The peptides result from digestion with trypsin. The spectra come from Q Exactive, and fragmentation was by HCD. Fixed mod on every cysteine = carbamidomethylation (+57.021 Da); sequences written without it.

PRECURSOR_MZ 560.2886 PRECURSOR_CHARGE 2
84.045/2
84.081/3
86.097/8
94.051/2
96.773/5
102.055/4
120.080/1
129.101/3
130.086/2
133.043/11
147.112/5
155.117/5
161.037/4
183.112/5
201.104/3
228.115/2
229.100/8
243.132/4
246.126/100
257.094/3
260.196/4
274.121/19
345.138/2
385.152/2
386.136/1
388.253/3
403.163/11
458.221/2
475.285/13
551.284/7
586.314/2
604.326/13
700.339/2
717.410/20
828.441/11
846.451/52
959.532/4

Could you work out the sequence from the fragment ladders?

The precursor appears at m/z 560.2886 with charge 2+; its neutral mass is 1118.563 Da.

From the C-terminus, the y series, with water plus one proton (19.018) as its origin:
y1 147.112: +128.094 = K
y2 260.196: +113.084 = L/I
y3 388.253: +128.057 = Q
y4 475.285: +87.032 = S
y5 604.326: +129.041 = E
y6 717.410: +113.084 = L/I
y7 846.451: +129.041 = E
y8 959.532: +113.081 = L/I
Last y ion to whole peptide (MH+): 160.04 = C(+57.02)

b series (read from the N-terminus; start 1.007, a proton):
b2 274.121: +273.114 = a gap, perhaps C(+57.02) + L/I, or S + W
b3 403.163: +129.042 = E

The spectrum is assigned to CIELESQLK, calculated mass 1118.564 Da. Note that the steps do not separate L from I.

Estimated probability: 99%
Peak identities: Imm-E-H2O (84.05), Imm-K-NH3 (84.08), Imm-L/I (86.10), Imm-E (102.06), y1-H2O (129.10), y1-NH3 (130.09), a1 (133.04), y1 (147.11), int. IE (243.13), a2 (246.13), y2 (260.20), b2 (274.12), int. ESQ (345.14), b3-H2O (385.15), y3 (388.25), b3 (403.16), int. LESQ (458.22), y4 (475.29), p-H2O++ (551.28), y5-H2O (586.31), y5 (604.33), y6 (717.41), y7-H2O (828.44), y7 (846.45), y8 (959.53)